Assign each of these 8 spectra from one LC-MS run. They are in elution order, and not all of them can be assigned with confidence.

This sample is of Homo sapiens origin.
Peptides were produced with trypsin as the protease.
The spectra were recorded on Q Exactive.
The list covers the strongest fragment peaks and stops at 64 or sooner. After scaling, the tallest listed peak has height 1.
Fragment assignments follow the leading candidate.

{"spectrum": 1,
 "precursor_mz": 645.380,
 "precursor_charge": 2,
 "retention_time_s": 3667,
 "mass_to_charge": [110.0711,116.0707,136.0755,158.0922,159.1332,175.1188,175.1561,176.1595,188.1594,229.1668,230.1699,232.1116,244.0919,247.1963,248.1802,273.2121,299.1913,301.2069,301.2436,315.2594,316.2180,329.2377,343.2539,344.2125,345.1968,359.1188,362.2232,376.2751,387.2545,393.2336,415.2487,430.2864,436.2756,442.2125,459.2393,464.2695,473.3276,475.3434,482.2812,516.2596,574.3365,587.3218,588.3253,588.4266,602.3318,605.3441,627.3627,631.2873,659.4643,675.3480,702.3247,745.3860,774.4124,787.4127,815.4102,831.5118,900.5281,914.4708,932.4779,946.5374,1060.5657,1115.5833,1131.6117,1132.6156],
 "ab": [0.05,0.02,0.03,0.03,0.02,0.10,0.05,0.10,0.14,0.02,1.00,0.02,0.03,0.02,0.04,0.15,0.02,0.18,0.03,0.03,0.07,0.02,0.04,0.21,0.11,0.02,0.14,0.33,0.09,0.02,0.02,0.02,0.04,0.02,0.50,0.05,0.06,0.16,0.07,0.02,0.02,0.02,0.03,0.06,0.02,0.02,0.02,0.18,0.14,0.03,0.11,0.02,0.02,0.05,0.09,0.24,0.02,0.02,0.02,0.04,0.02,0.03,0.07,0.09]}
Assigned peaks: 376.28 -> y1 +K[TMT6plex], 475.34 -> y2 +V, 588.43 -> y3 +I, 659.46 -> y4 +A, 831.51 -> y6 +GD, 946.54 -> y7 +N[Deamidated], 344.21 -> b1 +[TMT6plex]-N, 459.24 -> b2 +N[Deamidated], 516.26 -> b3 +G, 631.29 -> b4 +D, 702.32 -> b5 +A, 815.41 -> b6 +I, 914.47 -> b7 +V, 442.21 -> b2-NH3, 316.22 -> a1, 787.41 -> a6, 244.09 -> internal-GDA, 359.12 -> internal-N[Deamidated]GDA, 230.17 -> cleaved tag
Ranked matches:
1) [TMT6plex]-NN[Deamidated]GDAIVK[TMT6plex] - 0.99
Chemical formula: C50[13C]8H98N12[15N]2O18
Bond coverage: 7 of 7
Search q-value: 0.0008
Protein match: RNA-binding protein 12B (RBM12B, Q8IXT5)

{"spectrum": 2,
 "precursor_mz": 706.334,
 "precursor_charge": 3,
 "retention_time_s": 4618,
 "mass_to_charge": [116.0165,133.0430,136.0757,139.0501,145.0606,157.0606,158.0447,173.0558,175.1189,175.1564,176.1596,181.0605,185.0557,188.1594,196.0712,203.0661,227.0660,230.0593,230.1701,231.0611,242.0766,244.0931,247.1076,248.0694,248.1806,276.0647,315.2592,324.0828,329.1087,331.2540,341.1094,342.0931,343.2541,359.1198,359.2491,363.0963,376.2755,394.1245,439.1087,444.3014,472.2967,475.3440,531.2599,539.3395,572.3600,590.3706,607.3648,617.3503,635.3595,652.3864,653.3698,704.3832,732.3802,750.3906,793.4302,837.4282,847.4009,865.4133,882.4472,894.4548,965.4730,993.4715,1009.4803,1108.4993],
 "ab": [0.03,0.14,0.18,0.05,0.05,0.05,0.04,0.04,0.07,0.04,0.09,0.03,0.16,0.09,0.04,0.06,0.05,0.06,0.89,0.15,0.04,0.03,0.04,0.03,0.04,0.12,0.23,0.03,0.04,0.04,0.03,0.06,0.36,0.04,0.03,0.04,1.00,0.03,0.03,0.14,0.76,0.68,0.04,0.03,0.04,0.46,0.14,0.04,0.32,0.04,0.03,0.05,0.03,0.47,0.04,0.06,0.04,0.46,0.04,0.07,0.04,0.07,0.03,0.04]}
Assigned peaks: 376.28 -> y1 +K[TMT6plex], 475.34 -> y2 +V, 590.37 -> y3 +D, 837.43 -> y5 +SC[Carbamidomethyl], 894.45 -> y6 +G, 1009.48 -> y7 +D, 343.25 -> b1 +[TMT6plex]-I, 472.30 -> b2 +E, 635.36 -> b3 +Y, 750.39 -> b4 +N[Deamidated], 865.41 -> b5 +D, 993.47 -> b6 +Q, 359.25 -> y1-NH3, 572.36 -> y3-H2O, 617.35 -> b3-H2O, 732.38 -> b4-H2O, 847.40 -> b5-H2O, 315.26 -> a1, 444.30 -> a2, 607.36 -> a3, 965.47 -> a6, 145.06 -> internal-GS, 173.06 -> internal-DG, 203.07 -> internal-N[Deamidated]D-CO, 230.06 -> internal-SC[Carbamidomethyl]-H2O, 231.06 -> internal-N[Deamidated]D, 244.09 -> internal-DQ, 248.07 -> internal-SC[Carbamidomethyl], 276.06 -> internal-C[Carbamidomethyl]D, 359.12 -> internal-N[Deamidated]DQ, 363.10 -> internal-SC[Carbamidomethyl]D, 394.12 -> internal-YN[Deamidated]D, 133.04 -> imm C(cam), 136.08 -> imm Y, 230.17 -> cleaved tag
Ranked matches:
1) [TMT6plex]-IEYN[Deamidated]DQNDGSC[Carbamidomethyl]DVK[TMT6plex] at M+1 - 0.45
2) [TMT6plex]-IEYN[Deamidated]DQN[Deamidated]DGSC[Carbamidomethyl]DVK[TMT6plex] - 0.45
A deamidated peptide is hard to tell from a heavier isotope of the unmodified one.
Protein match: Filamin-B (FLNB, O75369)

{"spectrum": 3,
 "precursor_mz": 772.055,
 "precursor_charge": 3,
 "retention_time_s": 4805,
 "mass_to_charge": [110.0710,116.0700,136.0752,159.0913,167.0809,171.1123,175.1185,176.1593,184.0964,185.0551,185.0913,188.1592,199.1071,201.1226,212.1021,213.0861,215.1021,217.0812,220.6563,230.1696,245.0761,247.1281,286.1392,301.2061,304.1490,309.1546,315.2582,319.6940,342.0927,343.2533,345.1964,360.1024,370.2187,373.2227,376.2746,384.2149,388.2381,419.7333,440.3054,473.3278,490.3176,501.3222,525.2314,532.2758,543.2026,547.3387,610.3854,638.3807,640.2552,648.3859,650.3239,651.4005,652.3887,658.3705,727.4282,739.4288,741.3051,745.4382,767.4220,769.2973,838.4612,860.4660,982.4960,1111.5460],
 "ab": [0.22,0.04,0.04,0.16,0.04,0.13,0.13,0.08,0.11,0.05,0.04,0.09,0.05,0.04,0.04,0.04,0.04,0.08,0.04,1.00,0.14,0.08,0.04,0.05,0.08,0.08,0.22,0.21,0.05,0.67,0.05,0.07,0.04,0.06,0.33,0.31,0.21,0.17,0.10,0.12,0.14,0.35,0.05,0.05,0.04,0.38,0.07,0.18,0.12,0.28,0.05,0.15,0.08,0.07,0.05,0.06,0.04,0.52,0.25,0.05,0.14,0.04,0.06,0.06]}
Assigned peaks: 376.27 -> y1 +K[TMT6plex], 490.32 -> y2 +N, 547.34 -> y3 +G, 648.39 -> y4 +T, 745.44 -> y5 +P, 373.22 -> y5^2, 860.47 -> y6 +D, 343.25 -> b1 +[TMT6plex]-L, 440.31 -> b2 +P, 651.40 -> b4 +PN, 982.50 -> b7 +TN[Deamidated]D, 1111.55 -> b8 +E, 727.43 -> y5-H2O, 315.26 -> a1, 309.15 -> internal-PPN, 342.09 -> internal-N[Deamidated]DE-H2O, 360.10 -> internal-N[Deamidated]DE, 525.23 -> internal-PPNTN[Deamidated], 543.20 -> internal-PNTN[Deamidated]D, 640.26 -> internal-PPNTN[Deamidated]D, 230.17 -> cleaved tag
Ranked matches:
1) [TMT6plex]-LPPNTN[Deamidated]DEVDEDPTGNK[TMT6plex] - 0.80
2) [TMT6plex]-LPPN[Deamidated]TNDEVDEDPTGNK[TMT6plex] - 0.15
Positional isomers that this scan does not fully resolve.
Protein match: Splicing factor 3B subunit 3 (SF3B3, Q15393)

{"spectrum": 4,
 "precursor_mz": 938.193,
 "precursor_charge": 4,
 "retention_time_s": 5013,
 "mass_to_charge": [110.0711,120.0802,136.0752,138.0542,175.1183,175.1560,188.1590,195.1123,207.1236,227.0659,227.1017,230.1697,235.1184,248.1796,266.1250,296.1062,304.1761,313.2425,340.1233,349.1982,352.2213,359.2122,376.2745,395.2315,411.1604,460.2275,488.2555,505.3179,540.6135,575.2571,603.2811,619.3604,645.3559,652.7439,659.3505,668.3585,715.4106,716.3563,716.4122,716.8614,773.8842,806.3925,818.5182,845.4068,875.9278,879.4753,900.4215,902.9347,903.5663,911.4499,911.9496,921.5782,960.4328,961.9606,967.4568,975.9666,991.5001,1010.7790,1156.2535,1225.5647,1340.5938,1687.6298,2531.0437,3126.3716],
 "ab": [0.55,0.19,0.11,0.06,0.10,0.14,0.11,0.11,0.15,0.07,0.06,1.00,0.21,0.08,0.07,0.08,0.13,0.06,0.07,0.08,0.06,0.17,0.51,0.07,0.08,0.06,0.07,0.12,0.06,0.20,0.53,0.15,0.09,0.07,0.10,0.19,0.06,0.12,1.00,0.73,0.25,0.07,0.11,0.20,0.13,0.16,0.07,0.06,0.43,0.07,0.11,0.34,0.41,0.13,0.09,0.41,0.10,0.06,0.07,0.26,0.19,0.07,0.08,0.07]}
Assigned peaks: 376.27 -> y1 +K[TMT6plex], 505.32 -> y2 +E, 619.36 -> y3 +N, 716.41 -> y4 +P, 879.48 -> y5 +Y, 1225.56 -> y8 +GEC[Carbamidomethyl], 1340.59 -> y9 +N[Deamidated], 359.21 -> b1 +[TMT6plex]-E, 488.26 -> b2 +E, 603.28 -> b3 +D, 845.41 -> b5 +LE, 960.43 -> b6 +D, 659.35 -> b7^2 +K[TMT6plex], 716.86 -> b8^2 +N[Deamidated], 773.88 -> b9^2 +N, 875.93 -> b11^2 +FG, 911.45 -> b12^2 +A, 975.97 -> b13^2 +E, 902.93 -> b12-NH3^2, 967.46 -> b13-NH3^2, 195.11 -> internal-PP, 207.12 -> internal-PH-CO, 227.10 -> internal-EP, 235.12 -> internal-PH, 266.13 -> internal-HQ, 460.23 -> internal-PPHQ, 575.26 -> internal-PPHQN[Deamidated], 110.07 -> imm H, 120.08 -> imm F, 136.08 -> imm Y, 230.17 -> cleaved tag, 911.95 -> b12^2 iso1
Ranked matches:
1) [TMT6plex]-EEDLEDK[TMT6plex]N[Deamidated]NFGAEPPHQN[Deamidated]GEC[Carbamidomethyl]YPNEK[TMT6plex] - 0.95
Chemical formula: C152[13C]12H244N37[15N]3O58S
Bond coverage: 18 of 25
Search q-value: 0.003
Protein match: Heat shock protein 105 kDa (HSPH1, Q92598)

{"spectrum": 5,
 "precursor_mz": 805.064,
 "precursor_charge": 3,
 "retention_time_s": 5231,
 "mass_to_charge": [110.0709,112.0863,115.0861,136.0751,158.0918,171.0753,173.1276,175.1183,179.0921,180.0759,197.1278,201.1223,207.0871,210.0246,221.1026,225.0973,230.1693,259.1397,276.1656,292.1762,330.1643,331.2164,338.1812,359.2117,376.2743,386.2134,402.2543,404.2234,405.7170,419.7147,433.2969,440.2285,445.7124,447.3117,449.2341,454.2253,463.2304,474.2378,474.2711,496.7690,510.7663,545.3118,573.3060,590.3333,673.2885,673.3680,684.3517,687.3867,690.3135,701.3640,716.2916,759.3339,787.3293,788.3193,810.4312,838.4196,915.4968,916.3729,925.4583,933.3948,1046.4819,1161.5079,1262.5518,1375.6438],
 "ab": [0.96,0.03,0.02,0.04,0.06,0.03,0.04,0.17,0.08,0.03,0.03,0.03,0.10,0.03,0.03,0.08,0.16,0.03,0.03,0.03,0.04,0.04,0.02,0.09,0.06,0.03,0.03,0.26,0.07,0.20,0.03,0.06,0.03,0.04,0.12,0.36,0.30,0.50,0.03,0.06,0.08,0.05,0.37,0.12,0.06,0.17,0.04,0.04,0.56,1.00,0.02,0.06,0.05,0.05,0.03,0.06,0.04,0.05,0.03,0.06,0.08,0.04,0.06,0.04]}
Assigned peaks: 175.12 -> y1 +R, 276.17 -> y2 +T, 404.22 -> y3 +Q, 690.31 -> y6 +GND, 933.39 -> y8 +QN[Deamidated], 1046.48 -> y9 +L, 1161.51 -> y10 +D, 1262.55 -> y11 +T, 1375.64 -> y12 +I, 359.21 -> b1 +[TMT6plex]-E, 474.24 -> b2 +D, 573.31 -> b3 +V, 701.36 -> b4 +Q, 838.42 -> b5 +H, 419.71 -> b5^2, 925.46 -> b6 +S, 463.23 -> b6^2, 684.35 -> b10^2, 158.09 -> y1-NH3, 259.14 -> y2-NH3, 386.21 -> y3-H2O, 673.29 -> y6-NH3, 787.33 -> y7-H2O, 788.32 -> y7-NH3, 916.37 -> y8-NH3, 454.23 -> b6-H2O^2, 510.77 -> b7-H2O^2, 331.22 -> a1, 545.31 -> a3, 673.37 -> a4, 810.43 -> a5, 173.13 -> internal-SI-CO, 201.12 -> internal-SI, 207.09 -> internal-HS-H2O, 225.10 -> internal-HS, 330.16 -> internal-ITD, 338.18 -> internal-HSI, 110.07 -> imm H, 112.09 -> imm R-NH3, 230.17 -> cleaved tag
Ranked matches:
1) [TMT6plex]-EDVQHSIITDLQN[Deamidated]GNDQTR - 0.99
Chemical formula: C96[13C]4H162N29[15N]O39
Bond coverage: 15 of 18
Protein match: DNA polymerase delta catalytic subunit (POLD1, P28340)

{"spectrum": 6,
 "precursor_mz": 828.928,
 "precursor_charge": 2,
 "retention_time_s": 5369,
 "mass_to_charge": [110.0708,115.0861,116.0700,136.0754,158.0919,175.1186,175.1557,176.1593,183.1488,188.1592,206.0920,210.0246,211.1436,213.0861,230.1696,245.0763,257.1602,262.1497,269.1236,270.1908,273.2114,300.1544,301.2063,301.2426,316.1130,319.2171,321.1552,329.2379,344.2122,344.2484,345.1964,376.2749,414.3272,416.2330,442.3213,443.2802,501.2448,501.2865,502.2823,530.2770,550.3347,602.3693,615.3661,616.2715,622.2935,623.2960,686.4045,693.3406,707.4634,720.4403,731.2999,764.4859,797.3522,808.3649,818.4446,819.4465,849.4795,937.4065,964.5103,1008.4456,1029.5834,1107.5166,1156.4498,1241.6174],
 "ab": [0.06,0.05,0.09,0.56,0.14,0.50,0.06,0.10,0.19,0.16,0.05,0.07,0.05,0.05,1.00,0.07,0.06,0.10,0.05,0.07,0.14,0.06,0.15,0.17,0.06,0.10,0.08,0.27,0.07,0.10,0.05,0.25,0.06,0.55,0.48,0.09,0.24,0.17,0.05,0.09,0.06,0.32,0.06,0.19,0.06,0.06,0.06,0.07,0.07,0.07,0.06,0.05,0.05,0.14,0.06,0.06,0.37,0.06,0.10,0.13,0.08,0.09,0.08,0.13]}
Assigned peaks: 175.12 -> y1 +R, 550.33 -> y4 +YLV, 720.44 -> y6 +AV, 849.48 -> y7 +E, 964.51 -> y8 +N[Deamidated], 1241.62 -> y10 +NY, 301.21 -> b1 +[TMT6plex]-A, 416.23 -> b2 +N[Deamidated], 530.28 -> b3 +N, 693.34 -> b4 +Y, 808.36 -> b5 +N[Deamidated], 937.41 -> b6 +E, 1008.45 -> b7 +A, 1107.52 -> b8 +V, 158.09 -> y1-NH3, 257.16 -> y2-NH3, 273.21 -> a1, 502.28 -> a3, 300.15 -> internal-EAV, 316.11 -> internal-N[Deamidated]EA, 136.08 -> imm Y, 230.17 -> cleaved tag
Ranked matches:
1) [TMT6plex]-AN[Deamidated]NYN[Deamidated]EAVYLVR - 0.99
Chemical formula: C71[13C]4H114N17[15N]O24
Bond coverage: 9 of 11
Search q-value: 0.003
Protein match: Nuclear cap-binding protein subunit 1 (NCBP1, Q09161)

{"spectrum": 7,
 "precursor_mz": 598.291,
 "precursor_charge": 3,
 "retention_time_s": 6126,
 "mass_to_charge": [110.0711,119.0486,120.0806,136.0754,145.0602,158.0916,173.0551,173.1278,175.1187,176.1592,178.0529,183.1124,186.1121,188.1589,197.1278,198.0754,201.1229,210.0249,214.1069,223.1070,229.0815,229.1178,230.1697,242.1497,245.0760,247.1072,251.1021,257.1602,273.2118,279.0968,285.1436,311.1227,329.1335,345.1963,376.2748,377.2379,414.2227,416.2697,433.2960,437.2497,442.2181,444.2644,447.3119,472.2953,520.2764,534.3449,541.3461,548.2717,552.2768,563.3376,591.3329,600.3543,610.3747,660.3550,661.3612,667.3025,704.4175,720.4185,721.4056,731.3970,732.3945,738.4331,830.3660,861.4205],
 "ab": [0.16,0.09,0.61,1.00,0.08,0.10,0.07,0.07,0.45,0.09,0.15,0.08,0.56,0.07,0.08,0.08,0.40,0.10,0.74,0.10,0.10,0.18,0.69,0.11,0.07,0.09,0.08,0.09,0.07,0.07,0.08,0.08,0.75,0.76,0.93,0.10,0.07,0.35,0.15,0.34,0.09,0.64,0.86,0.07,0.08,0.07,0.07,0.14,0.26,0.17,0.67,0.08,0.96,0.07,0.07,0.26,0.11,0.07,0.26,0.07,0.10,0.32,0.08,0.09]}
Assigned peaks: 175.12 -> y1 +R, 437.25 -> y3 +YV, 552.28 -> y4 +D, 667.30 -> y5 +N[Deamidated], 830.37 -> y6 +Y, 345.20 -> b1 +[TMT6plex]-D, 444.26 -> b2 +V, 591.33 -> b3 +F, 704.42 -> b4 +L, 158.09 -> y1-NH3, 257.16 -> y2-NH3, 416.27 -> a2, 563.34 -> a3, 120.08 -> imm F, 136.08 -> imm Y, 230.17 -> cleaved tag
Ranked matches:
1) [TMT6plex]-DVFLN[Deamidated]GSYN[Deamidated]DYVR - 0.95
Chemical formula: C78[13C]4H118N17[15N]O27
Bond coverage: 9 of 12
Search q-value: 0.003
Protein match: YTH domain-containing protein 1 (YTHDC1, Q96MU7)

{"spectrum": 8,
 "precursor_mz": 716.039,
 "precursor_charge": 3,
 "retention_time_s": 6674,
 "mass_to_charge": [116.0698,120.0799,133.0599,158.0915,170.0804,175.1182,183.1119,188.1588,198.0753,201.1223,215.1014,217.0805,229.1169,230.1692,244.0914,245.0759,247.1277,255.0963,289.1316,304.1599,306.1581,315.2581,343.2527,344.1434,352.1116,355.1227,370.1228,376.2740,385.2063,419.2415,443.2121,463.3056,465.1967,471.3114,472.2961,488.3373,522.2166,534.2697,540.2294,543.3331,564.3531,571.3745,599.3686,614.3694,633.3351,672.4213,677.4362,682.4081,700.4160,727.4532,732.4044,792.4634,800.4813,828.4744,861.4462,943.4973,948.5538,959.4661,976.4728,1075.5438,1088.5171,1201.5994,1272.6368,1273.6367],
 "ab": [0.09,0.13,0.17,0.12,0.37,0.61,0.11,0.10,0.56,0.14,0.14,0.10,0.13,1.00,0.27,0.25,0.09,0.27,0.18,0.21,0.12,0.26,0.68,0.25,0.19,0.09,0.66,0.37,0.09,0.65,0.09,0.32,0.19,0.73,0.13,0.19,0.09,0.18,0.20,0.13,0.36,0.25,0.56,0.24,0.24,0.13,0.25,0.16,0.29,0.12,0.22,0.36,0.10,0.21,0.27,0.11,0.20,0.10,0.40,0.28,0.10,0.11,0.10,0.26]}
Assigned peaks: 175.12 -> y1 +R, 306.16 -> y2 +M, 419.24 -> y3 +I, 534.27 -> y4 +D, 633.34 -> y5 +V, 732.40 -> y6 +V, 861.45 -> y7 +E, 976.47 -> y8 +D, 1075.54 -> y9 +V, 343.25 -> b1 +[TMT6plex]-L, 471.31 -> b2 +Q, 599.37 -> b3 +Q, 700.42 -> b4 +T, 828.47 -> b5 +Q, 943.50 -> b6 +N[Deamidated], 158.09 -> y1-NH3, 289.13 -> y2-NH3, 682.41 -> b4-H2O, 315.26 -> a1, 571.37 -> a3, 672.42 -> a4, 800.48 -> a5, 201.12 -> internal-EV-CO, 215.10 -> internal-VD, 217.08 -> internal-DE-CO, 229.12 -> internal-EV, 244.09 -> internal-QN[Deamidated], 245.08 -> internal-DE, 344.14 -> internal-VDE, 443.21 -> internal-VDEV, 230.17 -> cleaved tag
Ranked matches:
1) [TMT6plex]-LQQTQN[Deamidated]QVDEVVDIMR - 0.98
Chemical formula: C87[13C]4H153N24[15N]O32S
Bond coverage: 15 of 15
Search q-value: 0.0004
Protein match: Vesicle-associated membrane protein 3 (VAMP3, Q15836)